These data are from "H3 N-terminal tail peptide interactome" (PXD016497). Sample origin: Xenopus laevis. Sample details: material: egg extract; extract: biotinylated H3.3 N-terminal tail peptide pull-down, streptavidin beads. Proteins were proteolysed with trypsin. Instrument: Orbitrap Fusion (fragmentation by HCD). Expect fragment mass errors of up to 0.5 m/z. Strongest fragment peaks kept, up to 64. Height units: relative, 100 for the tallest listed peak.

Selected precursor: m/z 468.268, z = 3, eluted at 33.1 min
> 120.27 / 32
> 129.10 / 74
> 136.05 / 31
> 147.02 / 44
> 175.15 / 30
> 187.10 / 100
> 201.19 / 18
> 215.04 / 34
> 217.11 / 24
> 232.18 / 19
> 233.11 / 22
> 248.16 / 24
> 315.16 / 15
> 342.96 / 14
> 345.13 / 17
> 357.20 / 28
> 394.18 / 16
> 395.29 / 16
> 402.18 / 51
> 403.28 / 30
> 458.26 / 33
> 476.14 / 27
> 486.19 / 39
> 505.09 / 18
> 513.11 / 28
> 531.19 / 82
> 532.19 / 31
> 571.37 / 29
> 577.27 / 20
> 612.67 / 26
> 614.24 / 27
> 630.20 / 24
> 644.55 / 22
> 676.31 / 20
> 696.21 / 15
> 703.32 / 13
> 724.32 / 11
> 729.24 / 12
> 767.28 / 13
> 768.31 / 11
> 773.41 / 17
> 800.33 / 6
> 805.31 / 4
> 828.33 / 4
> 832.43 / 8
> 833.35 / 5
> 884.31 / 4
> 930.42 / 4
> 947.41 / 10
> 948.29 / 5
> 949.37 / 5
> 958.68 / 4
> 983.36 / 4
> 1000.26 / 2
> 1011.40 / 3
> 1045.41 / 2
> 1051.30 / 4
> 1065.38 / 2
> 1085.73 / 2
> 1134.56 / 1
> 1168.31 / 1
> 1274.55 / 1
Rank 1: TILKDTTVEGLGR 99%
Chemical formula: C60H107N17O21; Calculated monoisotopic mass: 1401.7827 Da; Bonds covered: 9 of 12; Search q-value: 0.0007; Observed mass: 1401.782 Da; Stretches of unproven order: T1-I2, L3-K4
Labelled peaks:
a2	187.10
y5	531.19
y4	402.18
b2	215.04
y5 13C	532.19
y1	175.15
b5	571.37
y5-H2O	513.11
y7-H2O++	357.20
y6	630.20
b11-H2O++	577.27
y2	232.18
y3	345.13
b7	773.41
y9	947.41
y8	832.43
y9 13C	948.29
y8 13C	833.35
b9-H2O	983.36
y9-NH3	930.42